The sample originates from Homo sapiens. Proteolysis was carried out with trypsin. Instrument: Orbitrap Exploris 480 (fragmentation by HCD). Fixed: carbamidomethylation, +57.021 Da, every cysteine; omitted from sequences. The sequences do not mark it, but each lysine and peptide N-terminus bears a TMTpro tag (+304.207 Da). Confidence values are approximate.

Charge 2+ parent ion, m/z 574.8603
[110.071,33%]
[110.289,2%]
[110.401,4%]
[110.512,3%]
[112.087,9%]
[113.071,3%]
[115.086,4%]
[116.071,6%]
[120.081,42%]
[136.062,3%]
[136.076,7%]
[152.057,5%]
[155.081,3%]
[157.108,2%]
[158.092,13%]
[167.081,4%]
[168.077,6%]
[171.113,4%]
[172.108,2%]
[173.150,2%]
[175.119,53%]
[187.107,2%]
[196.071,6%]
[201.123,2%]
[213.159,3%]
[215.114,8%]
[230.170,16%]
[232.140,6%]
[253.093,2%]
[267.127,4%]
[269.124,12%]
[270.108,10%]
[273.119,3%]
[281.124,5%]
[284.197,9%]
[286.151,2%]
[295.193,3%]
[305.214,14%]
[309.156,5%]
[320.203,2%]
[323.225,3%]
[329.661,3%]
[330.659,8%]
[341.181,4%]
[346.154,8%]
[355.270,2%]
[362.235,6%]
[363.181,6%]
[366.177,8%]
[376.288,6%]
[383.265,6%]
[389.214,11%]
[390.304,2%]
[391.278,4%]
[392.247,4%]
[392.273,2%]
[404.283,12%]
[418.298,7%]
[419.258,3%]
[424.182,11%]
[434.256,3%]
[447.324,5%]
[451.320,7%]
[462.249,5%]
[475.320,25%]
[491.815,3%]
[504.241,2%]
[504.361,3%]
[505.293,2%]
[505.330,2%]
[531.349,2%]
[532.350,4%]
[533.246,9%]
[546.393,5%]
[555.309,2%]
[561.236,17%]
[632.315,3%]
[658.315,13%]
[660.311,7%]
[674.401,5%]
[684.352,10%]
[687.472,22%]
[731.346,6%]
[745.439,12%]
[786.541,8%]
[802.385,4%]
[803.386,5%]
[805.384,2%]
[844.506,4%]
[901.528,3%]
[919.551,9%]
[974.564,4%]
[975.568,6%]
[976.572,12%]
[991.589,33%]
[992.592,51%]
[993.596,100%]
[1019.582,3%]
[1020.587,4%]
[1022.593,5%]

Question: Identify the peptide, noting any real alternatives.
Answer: VAVLVMGR
Posterior probability: 99%
Runners-up: none close

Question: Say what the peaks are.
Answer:
175.119 y1
232.140 y2
363.181 y3
462.249 y4
674.401 y6
745.439 y7
404.283 b1
475.320 b2
687.472 b4
786.541 b5
157.108 y1-H2O
158.092 y1-NH3
215.114 y2-NH3
346.154 y3-NH3
376.288 a1
447.324 a2
546.393 a3
284.197 AVL internal
383.265 AVLV internal
112.087 imm R-NH3
305.214 cleaved tag

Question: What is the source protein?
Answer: GDH/6PGL endoplasmic bifunctional protein (H6PD, O95479), residues 742 to 749.

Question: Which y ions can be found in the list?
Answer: y1, y2, y3, y4, y6 and y7.

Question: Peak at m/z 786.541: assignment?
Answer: The peak at m/z 786.541 comes from b5, that is, the first 5 residues (VAVLV), charge 1+.